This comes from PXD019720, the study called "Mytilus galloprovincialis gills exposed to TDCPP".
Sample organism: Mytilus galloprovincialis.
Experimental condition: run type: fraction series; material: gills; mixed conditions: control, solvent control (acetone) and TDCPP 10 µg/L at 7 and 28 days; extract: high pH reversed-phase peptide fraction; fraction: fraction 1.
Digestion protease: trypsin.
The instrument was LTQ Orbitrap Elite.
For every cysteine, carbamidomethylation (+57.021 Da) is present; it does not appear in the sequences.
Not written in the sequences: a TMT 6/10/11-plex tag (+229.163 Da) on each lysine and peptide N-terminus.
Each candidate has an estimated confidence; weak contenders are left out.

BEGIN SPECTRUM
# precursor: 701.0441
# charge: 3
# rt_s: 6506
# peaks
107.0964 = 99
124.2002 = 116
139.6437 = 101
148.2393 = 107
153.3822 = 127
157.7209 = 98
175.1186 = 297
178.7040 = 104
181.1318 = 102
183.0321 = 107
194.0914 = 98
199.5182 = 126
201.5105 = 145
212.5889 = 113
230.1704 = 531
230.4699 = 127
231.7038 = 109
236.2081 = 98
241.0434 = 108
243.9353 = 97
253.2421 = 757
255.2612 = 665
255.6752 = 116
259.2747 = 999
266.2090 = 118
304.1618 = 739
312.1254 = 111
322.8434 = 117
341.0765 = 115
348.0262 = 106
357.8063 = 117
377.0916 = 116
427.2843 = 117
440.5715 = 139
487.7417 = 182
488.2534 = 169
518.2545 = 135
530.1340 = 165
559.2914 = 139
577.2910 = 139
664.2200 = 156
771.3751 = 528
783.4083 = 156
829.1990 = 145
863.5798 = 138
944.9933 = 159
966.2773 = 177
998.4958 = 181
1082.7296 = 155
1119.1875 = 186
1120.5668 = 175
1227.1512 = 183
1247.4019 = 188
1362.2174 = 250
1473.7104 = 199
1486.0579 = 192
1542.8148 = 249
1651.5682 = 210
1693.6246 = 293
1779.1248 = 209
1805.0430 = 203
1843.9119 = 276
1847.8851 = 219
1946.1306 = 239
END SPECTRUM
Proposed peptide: EEAPDINKLDVDER
Chance of being right: 0.99
Lower-ranked matches: none in contention
PTMs: only the fixed ones
Calculated monoisotopic mass: 2100.1105 Da
Protein's organism: Mytilus galloprovincialis
Observed mass: 2100.110 Da
Order taken from the database: E1-E2, P4-D5, I6-N7, K8-D10, V11-D12
Fragment assignments: y1+ = 175.1186; cleaved tag = 230.1704; y2+ = 304.1618; b2+ = 488.2534; y4+ = 518.2545; b3+ = 559.2914; b5+ = 771.3751; b7+ = 998.4958; y11+ = 1542.8148